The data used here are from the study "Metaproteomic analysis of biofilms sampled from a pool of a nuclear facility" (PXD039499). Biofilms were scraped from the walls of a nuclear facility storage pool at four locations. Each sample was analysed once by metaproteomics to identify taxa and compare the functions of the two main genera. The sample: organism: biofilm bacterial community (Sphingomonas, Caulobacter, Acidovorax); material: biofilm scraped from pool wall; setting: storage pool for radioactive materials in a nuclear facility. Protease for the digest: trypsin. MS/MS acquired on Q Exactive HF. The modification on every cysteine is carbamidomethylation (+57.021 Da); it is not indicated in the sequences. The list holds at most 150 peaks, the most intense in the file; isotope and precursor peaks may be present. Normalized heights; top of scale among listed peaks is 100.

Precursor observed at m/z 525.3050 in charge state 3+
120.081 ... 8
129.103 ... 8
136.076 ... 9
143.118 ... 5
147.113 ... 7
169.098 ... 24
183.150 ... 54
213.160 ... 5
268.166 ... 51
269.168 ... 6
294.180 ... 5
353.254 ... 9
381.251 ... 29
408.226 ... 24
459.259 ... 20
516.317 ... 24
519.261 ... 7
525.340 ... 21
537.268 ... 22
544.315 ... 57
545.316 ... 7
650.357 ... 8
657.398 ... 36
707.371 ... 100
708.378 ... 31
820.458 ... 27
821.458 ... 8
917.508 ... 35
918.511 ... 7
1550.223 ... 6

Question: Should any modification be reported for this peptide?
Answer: No, there is none to report.

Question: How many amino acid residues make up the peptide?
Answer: Length: 15 residues.

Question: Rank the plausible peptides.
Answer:
  PAVLYLPIGIEGGFK (almost certain, 99%)

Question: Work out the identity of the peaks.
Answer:
707.371 → y7
544.315 → b5
268.166 → b3
657.398 → b6
917.508 → y9
708.378 → y7 isotope
381.251 → b4
820.458 → y8
169.098 → b2
408.226 → y4
516.317 → a5
537.268 → y5
459.259 → y9++
353.254 → a4
136.076 → Imm-Y
129.103 → y1-H2O
120.081 → Imm-F
650.357 → y6
821.458 → y8 isotope
545.316 → b5 isotope
147.113 → y1
918.511 → y9 isotope
519.261 → y5-H2O
269.168 → b3 isotope
213.160 → VL internal
294.180 → y2

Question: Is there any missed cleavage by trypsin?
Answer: No site was missed.